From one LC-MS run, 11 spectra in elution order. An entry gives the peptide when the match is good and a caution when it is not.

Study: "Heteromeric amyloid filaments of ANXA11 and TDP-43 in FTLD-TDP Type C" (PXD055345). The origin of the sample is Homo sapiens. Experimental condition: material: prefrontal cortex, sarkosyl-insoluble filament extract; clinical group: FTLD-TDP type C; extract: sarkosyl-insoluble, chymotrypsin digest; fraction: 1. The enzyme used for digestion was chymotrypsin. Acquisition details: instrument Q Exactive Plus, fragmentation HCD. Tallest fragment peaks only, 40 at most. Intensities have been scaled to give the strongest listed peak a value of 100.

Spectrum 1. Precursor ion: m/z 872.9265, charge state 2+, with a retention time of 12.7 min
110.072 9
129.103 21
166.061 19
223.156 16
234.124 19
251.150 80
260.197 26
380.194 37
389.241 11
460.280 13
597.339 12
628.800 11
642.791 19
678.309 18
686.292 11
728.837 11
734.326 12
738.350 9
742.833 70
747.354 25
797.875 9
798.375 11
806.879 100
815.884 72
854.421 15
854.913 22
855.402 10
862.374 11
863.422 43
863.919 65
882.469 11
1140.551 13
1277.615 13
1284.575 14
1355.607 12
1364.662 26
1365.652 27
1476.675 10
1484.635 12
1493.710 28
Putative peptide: LHQ[+0.9840]SHEEREHAEKL selected as M+1 0.90
Bonds covered: 11 of 13
Protein: Ferritin heavy chain (FTH1, P02794)
Measured neutral mass: 1743.838 Da (M+1 peak)
Ion assignments:
- 260.20: y2
- 389.24: y3
- 460.28: y4
- 597.34: y5
- 882.47: y7
- 1140.55: y9
- 1277.62: y10
- 1364.66: y11
- 1493.71: y12
- 747.35: y12^2
- 815.88: y13^2
- 251.15: b2
- 380.19: b3
- 862.37: b7
- 1284.58: b10
- 642.79: b10^2
- 1355.61: b11
- 678.31: b11^2
- 1484.64: b12
- 742.83: b12^2
- 806.88: b13^2
- 1476.68: y12-NH3
- 738.35: y12-H2O^2
- 734.33: b12-NH3^2
- 797.88: b13-H2O^2
- 798.38: b13-NH3^2
- 223.16: a2
- 863.42: precursor-H2O^2
- 863.92: precursor-NH3^2
- 110.07: Imm-H

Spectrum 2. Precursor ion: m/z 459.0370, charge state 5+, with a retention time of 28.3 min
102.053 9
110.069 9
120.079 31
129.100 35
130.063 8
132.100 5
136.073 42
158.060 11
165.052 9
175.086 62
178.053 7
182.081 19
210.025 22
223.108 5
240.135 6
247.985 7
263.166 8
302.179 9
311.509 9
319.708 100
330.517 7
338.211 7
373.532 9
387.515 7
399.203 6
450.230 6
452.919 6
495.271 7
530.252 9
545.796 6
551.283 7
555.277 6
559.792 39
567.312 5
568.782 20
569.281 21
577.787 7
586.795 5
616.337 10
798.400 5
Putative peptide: RKPRHQEGEIFDTEKEKY selected as M+1 0.90
Bonds covered: 8 of 17
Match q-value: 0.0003
Protein: Large ribosomal subunit protein eL6 (RPL6, Q02878)
Measured neutral mass: 2290.149 Da (M+1 peak)
Ion assignments:
- 182.08: y1
- 567.31: y4
- 399.20: y6^2
- 530.25: y8^2
- 586.80: y9^2
- 338.21: b5^2
- 311.51: b7^3
- 495.27: b8^2
- 330.52: b8^3
- 559.79: b9^2
- 373.53: b9^3
- 616.34: b10^2
- 577.79: y9-H2O^2
- 551.28: b9-NH3^2
- 102.05: Imm-E
- 110.07: Imm-H
- 120.08: Imm-F
- 136.07: Imm-Y

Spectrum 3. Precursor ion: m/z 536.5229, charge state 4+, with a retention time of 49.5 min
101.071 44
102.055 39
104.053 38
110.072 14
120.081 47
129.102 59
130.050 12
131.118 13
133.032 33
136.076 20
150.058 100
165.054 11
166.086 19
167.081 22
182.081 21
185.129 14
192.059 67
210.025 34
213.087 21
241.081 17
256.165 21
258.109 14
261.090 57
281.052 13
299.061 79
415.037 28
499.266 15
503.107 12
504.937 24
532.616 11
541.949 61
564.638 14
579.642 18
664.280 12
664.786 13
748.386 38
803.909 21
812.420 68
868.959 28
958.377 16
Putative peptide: KKTLEEEAKTHEAQIQEM 0.90
Bonds covered: 5 of 17
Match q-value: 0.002
Protein: Myosin-9 (MYH9, P35579)
Measured neutral mass: 2142.062 Da
Ion assignments:
- 150.06: y1
- 129.10: b2^2
- 748.39: b13^2
- 499.27: b13^3
- 812.42: b14^2
- 541.95: b14^3
- 868.96: b15^2
- 579.64: b15^3
- 261.09: y2-H2O
- 803.91: b14-NH3^2
- 258.11: int QE
- 101.07: Imm-Q
- 102.06: Imm-E
- 104.05: Imm-M
- 110.07: Imm-H

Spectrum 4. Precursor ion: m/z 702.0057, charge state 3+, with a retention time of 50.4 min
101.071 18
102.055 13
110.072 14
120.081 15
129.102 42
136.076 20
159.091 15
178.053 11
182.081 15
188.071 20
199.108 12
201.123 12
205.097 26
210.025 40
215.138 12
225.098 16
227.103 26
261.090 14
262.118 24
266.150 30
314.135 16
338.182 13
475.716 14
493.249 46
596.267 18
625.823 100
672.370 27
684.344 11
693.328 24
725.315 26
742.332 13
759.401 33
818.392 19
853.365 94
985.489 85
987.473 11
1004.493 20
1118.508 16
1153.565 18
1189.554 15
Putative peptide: SHLEEEQPPAPESPESRAL selected as M+1 0.99
Bonds covered: 9 of 18
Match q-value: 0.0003
Protein: Microtubule-associated serine/threonine-protein kinase 3 (MAST3, O60307)
Measured neutral mass: 2102.995 Da (M+1 peak)
Ion assignments:
- 672.37: y6
- 759.40: y7
- 985.49: y9
- 493.25: y9^2
- 1153.57: y11
- 625.82: y12^2
- 225.10: b2
- 338.18: b3
- 596.27: b5
- 725.32: b6
- 853.37: b7
- 475.72: b8^2
- 1118.51: b10
- 199.11: int PE-CO
- 227.10: int PE
- 266.15: int PPA
- 314.14: int PES
- 101.07: Imm-Q
- 102.06: Imm-E
- 110.07: Imm-H

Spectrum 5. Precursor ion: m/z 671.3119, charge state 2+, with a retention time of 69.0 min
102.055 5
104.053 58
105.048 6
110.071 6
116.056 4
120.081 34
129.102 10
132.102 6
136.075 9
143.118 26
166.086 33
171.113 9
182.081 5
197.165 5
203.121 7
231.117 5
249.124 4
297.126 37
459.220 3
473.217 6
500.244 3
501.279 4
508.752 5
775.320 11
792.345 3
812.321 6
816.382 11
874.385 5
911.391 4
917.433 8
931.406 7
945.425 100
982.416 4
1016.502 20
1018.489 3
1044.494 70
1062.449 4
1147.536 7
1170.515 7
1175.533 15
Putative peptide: GISSREGEEVMF selected as M+1 0.99
Bonds covered: 6 of 11
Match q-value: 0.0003
Protein: Cytoplasmic dynein 1 heavy chain 1 (DYNC1H1, Q14204)
Measured neutral mass: 1340.609 Da (M+1 peak)
Ion assignments:
- 166.09: y1
- 297.13: y2
- 1170.52: y10
- 171.11: b2
- 501.28: b5
- 816.38: b8
- 945.43: b9
- 473.22: b9^2
- 1044.49: b10
- 1175.53: b11
- 143.12: a2
- 917.43: a9
- 1016.50: a10
- 1147.54: a11
- 203.12: int VM-CO
- 231.12: int VM
- 102.06: Imm-E
- 104.05: Imm-M
- 120.08: Imm-F

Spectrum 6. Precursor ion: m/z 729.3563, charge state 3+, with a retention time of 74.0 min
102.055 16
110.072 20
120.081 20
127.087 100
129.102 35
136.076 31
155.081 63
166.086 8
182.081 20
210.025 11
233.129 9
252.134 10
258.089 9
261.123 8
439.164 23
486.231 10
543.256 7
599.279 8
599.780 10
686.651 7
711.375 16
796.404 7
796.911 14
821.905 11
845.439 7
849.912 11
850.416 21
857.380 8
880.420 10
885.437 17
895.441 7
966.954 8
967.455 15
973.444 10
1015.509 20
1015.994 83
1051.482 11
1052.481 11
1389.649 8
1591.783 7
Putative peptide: GPPYAGPGVTHVIVREDPC[+57.0215]Y selected as M+2 0.90
Bonds covered: 9 of 19
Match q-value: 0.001
Protein: Pleckstrin homology domain-containing family B member 1 (PLEKHB1, Q9UF11)
Measured neutral mass: 2185.047 Da (M+2 peak)
Ion assignments:
- 182.08: y1
- 439.16: y3
- 1051.48: y8
- 849.91: y15^2
- 885.44: y16^2
- 966.95: y17^2
- 1015.51: y18^2
- 155.08: b2
- 252.13: b3
- 486.23: b5
- 543.26: b6
- 796.40: b9
- 127.09: a2
- 233.13: int PY-CO
- 258.09: int PC[+57.0215]
- 261.12: int PY
- 102.06: Imm-E
- 110.07: Imm-H
- 136.08: Imm-Y
- 850.42: y15^2 iso1
- 967.46: y17^2 iso1
- 1052.48: y8 iso1

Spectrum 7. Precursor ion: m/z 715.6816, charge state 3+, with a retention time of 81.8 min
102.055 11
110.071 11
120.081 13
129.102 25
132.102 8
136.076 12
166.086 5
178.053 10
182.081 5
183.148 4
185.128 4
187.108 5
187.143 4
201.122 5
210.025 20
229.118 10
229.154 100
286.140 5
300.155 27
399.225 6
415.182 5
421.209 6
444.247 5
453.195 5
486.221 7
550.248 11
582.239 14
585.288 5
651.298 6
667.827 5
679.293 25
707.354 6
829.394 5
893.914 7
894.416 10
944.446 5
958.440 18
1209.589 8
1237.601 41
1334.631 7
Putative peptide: VNEEMIRDHLPPPEEEPL selected as M+1 0.90
Bonds covered: 6 of 17
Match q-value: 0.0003
Protein: NADH-cytochrome b5 reductase 3 (CYB5R3, P00387)
Measured neutral mass: 2144.023 Da (M+1 peak)
Ion assignments:
- 132.10: y1
- 229.15: y2
- 1237.60: b10
- 1334.63: b11
- 667.83: b11^2
- 829.39: b14^2
- 893.91: b15^2
- 958.44: b16^2
- 707.35: b12-H2O^2
- 421.21: int PPPE
- 453.20: int PPEE
- 550.25: int PPPEE
- 582.24: int PPEEE
- 679.29: int PPPEEE
- 102.06: Imm-E
- 110.07: Imm-H
- 894.42: b15^2 iso1

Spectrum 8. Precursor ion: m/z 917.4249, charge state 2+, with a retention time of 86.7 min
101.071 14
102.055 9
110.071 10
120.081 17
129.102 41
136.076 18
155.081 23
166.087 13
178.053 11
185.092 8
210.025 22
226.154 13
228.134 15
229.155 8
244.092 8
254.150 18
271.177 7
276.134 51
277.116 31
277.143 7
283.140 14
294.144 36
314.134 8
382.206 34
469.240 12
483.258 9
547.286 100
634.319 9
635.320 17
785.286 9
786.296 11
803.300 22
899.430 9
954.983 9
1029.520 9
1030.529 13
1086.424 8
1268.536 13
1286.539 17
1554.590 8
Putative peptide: SPTDSGEEPGQ[+0.9840]LSPGVQF selected as M+1 0.75; or SPTDSGEEPGQLSPGVQF selected as M+2 0.15
Deamidation and a 13C precursor both add about 1 Da.
Protein: Cyclin-dependent kinase 18 (CDK18, Q07002)
Measured neutral mass: 1832.835 Da (M+1 peak)
Ion assignments for the first candidate:
- 166.09: y1
- 294.14: y2
- 547.29: y5
- 634.32: y6
- 1030.53: y10
- 185.09: b2
- 803.30: b8
- 1086.42: b11
- 1286.54: b13
- 276.13: y2-H2O
- 277.12: y2-NH3
- 785.29: b8-H2O
- 1268.54: b13-H2O
- 155.08: int PG
- 228.13: int VQ
- 254.15: int PGV
- 314.13: int PTD
- 382.21: int PGVQ
- 101.07: Imm-Q
- 102.06: Imm-E
- 120.08: Imm-F
- 635.32: y6 iso1
- 786.30: b8-H2O iso1

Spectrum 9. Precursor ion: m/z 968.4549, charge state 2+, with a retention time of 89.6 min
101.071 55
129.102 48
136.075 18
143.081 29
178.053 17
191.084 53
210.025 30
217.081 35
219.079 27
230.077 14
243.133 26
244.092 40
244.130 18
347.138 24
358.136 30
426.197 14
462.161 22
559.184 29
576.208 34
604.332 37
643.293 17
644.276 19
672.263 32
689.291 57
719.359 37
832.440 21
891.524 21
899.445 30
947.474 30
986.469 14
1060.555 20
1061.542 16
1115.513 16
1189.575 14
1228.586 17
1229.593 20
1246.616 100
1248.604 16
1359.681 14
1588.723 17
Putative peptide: SMQDNIGELDLDKQSEL selected as M+1 0.99
Bonds covered: 11 of 16
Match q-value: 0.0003
Protein: KIF-binding protein (KIFBP, Q96EK5)
Measured neutral mass: 1934.895 Da (M+1 peak)
Ion assignments:
- 604.33: y5
- 719.36: y6
- 832.44: y7
- 947.47: y8
- 1060.56: y9
- 1189.58: y10
- 1246.62: y11
- 1359.68: y12
- 219.08: b2
- 347.14: b3
- 462.16: b4
- 576.21: b5
- 689.29: b6
- 243.13: y2-H2O
- 1228.59: y11-H2O
- 1229.59: y11-NH3
- 559.18: b5-NH3
- 672.26: b6-NH3
- 191.08: a2
- 217.08: int SE
- 230.08: int DN
- 244.09: int QD
- 244.13: int DK
- 358.14: int QDN
- 101.07: Imm-Q

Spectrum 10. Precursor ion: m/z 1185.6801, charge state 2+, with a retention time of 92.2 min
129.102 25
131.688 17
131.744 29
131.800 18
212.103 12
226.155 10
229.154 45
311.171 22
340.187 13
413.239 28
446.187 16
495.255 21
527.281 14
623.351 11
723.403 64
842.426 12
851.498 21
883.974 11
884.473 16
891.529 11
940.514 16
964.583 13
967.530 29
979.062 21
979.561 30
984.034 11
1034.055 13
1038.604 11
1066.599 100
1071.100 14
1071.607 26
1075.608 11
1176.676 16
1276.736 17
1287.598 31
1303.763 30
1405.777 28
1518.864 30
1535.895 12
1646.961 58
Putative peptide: ALNRIAAQEVPIEIKPVNPSPL selected as M+1 0.90
Bonds covered: 9 of 21
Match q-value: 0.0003
Protein: Acyl-coenzyme A thioesterase 8 (ACOT8, O14734)
Measured neutral mass: 2369.346 Da (M+1 peak)
Ion assignments:
- 229.15: y2
- 413.24: y4
- 527.28: y5
- 723.40: y7
- 851.50: y8
- 964.58: y9
- 1303.76: y12
- 967.53: b9
- 1066.60: b10
- 1276.74: b12
- 1405.78: b13
- 1518.86: b14
- 1646.96: b15
- 979.06: b18^2
- 1071.10: b20^2
- 1075.61: y10-H2O
- 1038.60: a10
- 1176.68: precursor-NH3^2
- 212.10: int NP
- 226.16: int KP
- 311.17: int PVN
- 340.19: int PIE
- 495.26: int PVNPS
- 979.56: b18^2 iso1
- 1071.61: b20^2 iso1

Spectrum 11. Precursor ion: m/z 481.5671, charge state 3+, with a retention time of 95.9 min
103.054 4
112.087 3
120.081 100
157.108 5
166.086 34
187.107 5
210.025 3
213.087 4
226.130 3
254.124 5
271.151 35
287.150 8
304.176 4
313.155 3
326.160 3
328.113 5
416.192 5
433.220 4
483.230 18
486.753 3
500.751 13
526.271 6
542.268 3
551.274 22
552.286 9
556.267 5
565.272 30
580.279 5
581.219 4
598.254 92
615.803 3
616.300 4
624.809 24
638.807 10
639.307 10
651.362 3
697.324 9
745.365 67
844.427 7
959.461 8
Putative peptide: RNPDDVFREFF selected as M+1 0.99
Bonds covered: 7 of 10
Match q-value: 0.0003
Protein: DnaJ homolog subfamily B member 6 (DNAJB6, O75190)
Measured neutral mass: 1441.679 Da (M+1 peak)
Ion assignments:
- 166.09: y1
- 313.16: y2
- 745.37: y5
- 844.43: y6
- 959.46: y7
- 271.15: b2
- 483.23: b4
- 598.25: b5
- 697.32: b6
- 500.75: b8^2
- 565.27: b9^2
- 638.81: b10^2
- 254.12: b2-NH3
- 556.27: b9-H2O^2
- 213.09: int PD
- 304.18: int FR
- 328.11: int PDD
- 433.22: int FRE
- 112.09: Imm-R-NH3
- 120.08: Imm-F
- 639.31: b10^2 iso1